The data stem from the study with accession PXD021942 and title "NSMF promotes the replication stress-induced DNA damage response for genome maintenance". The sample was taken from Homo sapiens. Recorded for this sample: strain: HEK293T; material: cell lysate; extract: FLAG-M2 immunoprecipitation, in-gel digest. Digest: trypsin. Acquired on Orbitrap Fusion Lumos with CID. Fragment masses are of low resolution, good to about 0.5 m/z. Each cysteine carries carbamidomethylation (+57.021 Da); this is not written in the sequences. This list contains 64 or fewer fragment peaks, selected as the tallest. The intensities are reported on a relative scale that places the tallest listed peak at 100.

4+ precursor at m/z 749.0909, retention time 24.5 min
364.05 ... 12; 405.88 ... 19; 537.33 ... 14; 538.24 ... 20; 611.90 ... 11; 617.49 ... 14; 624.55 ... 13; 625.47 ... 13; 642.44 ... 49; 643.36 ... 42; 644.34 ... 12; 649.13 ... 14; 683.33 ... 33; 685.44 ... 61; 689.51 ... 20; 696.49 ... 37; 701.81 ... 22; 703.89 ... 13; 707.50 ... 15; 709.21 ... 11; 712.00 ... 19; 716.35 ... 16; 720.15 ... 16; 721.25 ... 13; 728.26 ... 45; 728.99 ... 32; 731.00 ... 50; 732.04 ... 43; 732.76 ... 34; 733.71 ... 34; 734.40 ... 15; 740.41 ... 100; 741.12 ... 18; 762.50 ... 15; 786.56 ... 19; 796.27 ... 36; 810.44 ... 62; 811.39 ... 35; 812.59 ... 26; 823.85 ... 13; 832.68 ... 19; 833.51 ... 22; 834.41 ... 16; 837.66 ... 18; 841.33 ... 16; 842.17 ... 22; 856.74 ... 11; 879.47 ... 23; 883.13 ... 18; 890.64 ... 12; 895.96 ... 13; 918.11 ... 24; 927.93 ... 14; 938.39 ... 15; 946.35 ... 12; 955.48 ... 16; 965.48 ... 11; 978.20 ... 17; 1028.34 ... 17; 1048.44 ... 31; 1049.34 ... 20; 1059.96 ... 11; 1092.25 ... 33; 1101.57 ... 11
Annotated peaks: 642.44 is y5 | 810.44 is y7 +PA | 786.56 is y14²⁺ | 696.49 is y19³⁺ | 1101.57 is y20²⁺ +D | 796.27 is y22³⁺ +LA | 712.00 is b14²⁺ | 841.33 is b17²⁺ +DGS | 879.47 is a9 or y24³⁺ | 811.39 is y7 13C
Likeliest peptide: NGADHLLADAYSGHDGSPEM(ox)Q(deam)PAPQNKR
Conf.: low
Alternative assignments: NGADHLLADAYSGHDGSPEM(ox)QPAPQN(deam)KR (very low); NGADHLLADAYSGHDGSPEM(ox)QPAPQ(deam)NKR (very low); N(deam)GADHLLADAYSGHDGSPEM(ox)QPAPQNKR (very low)
The site of the modification is ambiguous.
Neutral mass: 2992.334 Da